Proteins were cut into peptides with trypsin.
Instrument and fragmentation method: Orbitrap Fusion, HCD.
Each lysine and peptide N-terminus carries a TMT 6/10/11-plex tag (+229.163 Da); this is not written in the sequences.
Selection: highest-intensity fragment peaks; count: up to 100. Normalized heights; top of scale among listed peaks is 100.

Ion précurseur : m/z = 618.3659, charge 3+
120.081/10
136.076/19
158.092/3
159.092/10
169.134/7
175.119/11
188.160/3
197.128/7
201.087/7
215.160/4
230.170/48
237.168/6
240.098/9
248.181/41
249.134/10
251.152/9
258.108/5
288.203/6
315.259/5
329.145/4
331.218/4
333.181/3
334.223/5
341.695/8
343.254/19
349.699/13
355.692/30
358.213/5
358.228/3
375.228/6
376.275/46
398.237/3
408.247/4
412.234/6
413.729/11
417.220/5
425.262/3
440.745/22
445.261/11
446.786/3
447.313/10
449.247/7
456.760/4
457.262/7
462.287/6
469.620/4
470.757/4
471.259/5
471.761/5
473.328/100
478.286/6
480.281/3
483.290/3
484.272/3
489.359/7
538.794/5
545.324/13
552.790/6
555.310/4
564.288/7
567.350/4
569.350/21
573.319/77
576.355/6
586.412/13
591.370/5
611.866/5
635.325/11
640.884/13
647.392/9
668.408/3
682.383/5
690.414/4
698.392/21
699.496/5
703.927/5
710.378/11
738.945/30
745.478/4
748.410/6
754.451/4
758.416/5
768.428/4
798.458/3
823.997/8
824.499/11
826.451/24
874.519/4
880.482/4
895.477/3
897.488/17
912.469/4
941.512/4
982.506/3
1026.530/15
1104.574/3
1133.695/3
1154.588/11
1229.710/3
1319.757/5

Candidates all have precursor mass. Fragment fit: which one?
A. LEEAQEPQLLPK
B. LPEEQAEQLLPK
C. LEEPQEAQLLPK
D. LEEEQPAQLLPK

Option B. Matches (b and y ions) = 9 for A, 12 for B, 10 for C and 8 for D.

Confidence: near certain
Fragment matches:
230.170 tag ion
237.168 y2^2
315.259 a1
329.145 int(EQA)
343.254 b1
376.275 y1
473.328 y2
569.350 b3
586.412 y3
698.392 b4
699.496 y4
798.458 a5
826.451 b5
897.488 b6
1026.530 b7
1154.588 b8
Probable second peptide in the scan: RDYIYYLAFGNAR/3 at m/z 617.66, with y1 175.119, y4 417.220, y5 564.288, y6 635.325, y7 748.410